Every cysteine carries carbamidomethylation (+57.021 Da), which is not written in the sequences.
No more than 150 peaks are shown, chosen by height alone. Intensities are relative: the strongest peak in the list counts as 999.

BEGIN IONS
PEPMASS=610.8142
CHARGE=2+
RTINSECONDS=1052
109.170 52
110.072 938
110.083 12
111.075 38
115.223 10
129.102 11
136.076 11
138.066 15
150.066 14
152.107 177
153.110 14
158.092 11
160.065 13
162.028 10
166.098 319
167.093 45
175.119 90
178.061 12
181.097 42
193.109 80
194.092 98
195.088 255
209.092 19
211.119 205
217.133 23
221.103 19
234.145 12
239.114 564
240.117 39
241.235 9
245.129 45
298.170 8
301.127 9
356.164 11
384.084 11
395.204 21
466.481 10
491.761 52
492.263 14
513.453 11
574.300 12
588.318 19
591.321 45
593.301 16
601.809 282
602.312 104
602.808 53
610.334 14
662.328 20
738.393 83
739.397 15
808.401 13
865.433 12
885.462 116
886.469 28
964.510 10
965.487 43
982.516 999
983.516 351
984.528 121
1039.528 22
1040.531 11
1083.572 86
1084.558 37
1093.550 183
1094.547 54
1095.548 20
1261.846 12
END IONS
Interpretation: HTPFFK(cr)GYR
P(correct): 90%
Mods: crotonylation on K6; Formula: C60H81N15O13; Precursor error: +0.0 ppm; Protein: Elongation factor Tu (tufA, P0A6N3); Residues: 320-328; Neutral mass: 1219.614 Da; Order not shown by the fragments: G7-Y8
Peak annotations: 110.072 is immonium H | 111.075 is immonium H iso1 | 136.076 is immonium Y | 158.092 is y1-NH3 | 175.119 is y1 | 211.119 is a2 | 217.133 is PF-CO internal | 221.103 is b2-H2O | 239.114 is b2 | 240.117 is b2 iso1 | 245.129 is PF internal | 395.204 is y3 | 491.761 is y7^2 | 492.263 is y7^2 iso1 | 574.300 is y4-NH3 | 588.318 is PFFK(cr) internal | 591.321 is y4 | 601.809 is p-H2O^2 | 602.312 is p-H2O^2 iso1 | 738.393 is y5 | 739.397 is y5 iso1 | 808.401 is PFFK(cr)GY internal | 865.433 is b7-H2O | 885.462 is y6 | 886.469 is y6 iso1 | 965.487 is y7-NH3 | 982.516 is y7 | 983.516 is y7 iso1 | 984.528 is y7 iso2 | 1083.572 is y8

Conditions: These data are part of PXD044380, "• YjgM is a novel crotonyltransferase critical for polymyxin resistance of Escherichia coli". Source organism: Escherichia coli. Sample details: material: whole-cell protein; genotype: wild type; extract: crotonyl-lysine peptide enrichment. For digestion, trypsin was used. MS/MS on Q Exactive, fragmentation by HCD.